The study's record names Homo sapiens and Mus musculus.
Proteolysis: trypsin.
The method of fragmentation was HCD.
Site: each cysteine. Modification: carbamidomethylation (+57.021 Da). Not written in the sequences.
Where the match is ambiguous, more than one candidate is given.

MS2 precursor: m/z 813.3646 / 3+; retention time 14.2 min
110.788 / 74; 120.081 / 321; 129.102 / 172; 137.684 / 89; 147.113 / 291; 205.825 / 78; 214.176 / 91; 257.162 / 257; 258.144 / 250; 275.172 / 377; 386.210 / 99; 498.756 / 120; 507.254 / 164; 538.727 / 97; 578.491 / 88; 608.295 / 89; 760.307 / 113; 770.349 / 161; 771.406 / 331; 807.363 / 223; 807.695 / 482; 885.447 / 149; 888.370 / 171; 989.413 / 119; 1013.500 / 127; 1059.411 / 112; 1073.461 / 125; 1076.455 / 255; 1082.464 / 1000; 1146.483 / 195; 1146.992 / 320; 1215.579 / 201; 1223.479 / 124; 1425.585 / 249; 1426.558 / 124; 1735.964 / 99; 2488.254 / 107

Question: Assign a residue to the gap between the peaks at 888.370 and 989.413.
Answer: A gap of 101.043 fits threonine (T), residue mass 101.048.

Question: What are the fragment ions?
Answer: 1082.46 b(18)++; 807.70 prec-NH3+++; 275.17 y(2)+; 771.41 y(6)+; 120.08 Imm-F; 1146.99 b(19)++ iso1; 147.11 y(1)+; 257.16 y(2)-H2O+; 1076.46 b(9)+; 258.14 y(2)-NH3+; 1425.59 b(12)+; 807.36 prec-H2O+++; 1215.58 y(10)+; 1146.48 b(19)++; 129.10 y(1)-H2O+; 888.37 b(7)+; 507.25 y(8)++; 770.35 y(19)+++; 885.45 y(7)+; 1013.50 y(8)+; 1073.46 b(18)-H2O++; 498.76 y(8)-NH3++; 989.41 b(8)+; 760.31 b(6)+; 1059.41 b(9)-NH3+; 386.21 y(6)++; 538.73 b(9)++; 608.30 y(10)++

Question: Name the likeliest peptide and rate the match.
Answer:
- EERESEQTSFSDQNPRQDQK - 0.99